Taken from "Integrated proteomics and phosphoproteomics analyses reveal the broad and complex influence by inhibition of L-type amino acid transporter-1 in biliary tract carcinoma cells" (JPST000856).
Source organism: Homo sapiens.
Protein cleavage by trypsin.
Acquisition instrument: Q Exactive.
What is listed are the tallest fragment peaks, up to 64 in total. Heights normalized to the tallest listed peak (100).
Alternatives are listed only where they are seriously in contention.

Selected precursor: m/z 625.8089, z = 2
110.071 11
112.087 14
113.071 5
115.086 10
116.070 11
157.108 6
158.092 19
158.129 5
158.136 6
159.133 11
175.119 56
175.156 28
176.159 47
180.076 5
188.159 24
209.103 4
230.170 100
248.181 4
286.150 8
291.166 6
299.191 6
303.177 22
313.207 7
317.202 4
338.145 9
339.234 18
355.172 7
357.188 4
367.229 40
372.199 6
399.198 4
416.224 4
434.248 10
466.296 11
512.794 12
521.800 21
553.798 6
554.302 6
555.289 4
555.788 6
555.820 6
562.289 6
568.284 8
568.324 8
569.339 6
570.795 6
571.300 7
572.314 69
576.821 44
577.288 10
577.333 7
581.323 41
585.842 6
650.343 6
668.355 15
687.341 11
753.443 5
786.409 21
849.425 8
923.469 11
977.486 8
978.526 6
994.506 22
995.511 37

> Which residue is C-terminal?
Arginine (R)

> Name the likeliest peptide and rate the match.
- (tmt)-HVDSLS(ph)QR | high, 98%

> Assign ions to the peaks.
ion	m/z
y1	175.119
y2	303.177
b1	367.229
b2	466.296
b3	581.323
b4	668.355
y1-H2O	157.108
y1-NH3	158.092
y2-NH3	286.150
y3-H3PO4	372.199
y5-H3PO4	572.314
y6-H3PO4	687.341
y7-H3PO4	786.409
b4-H2O	650.343
b7-H3PO4	978.526
a1	339.234
precursor-H3PO4²⁺	576.821
imm(H)	110.071
imm(R-NH3)	112.087
whole tag	230.170

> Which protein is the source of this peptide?
Septin-9 (SEPTIN9, Q9UHD8), residues 77 to 84.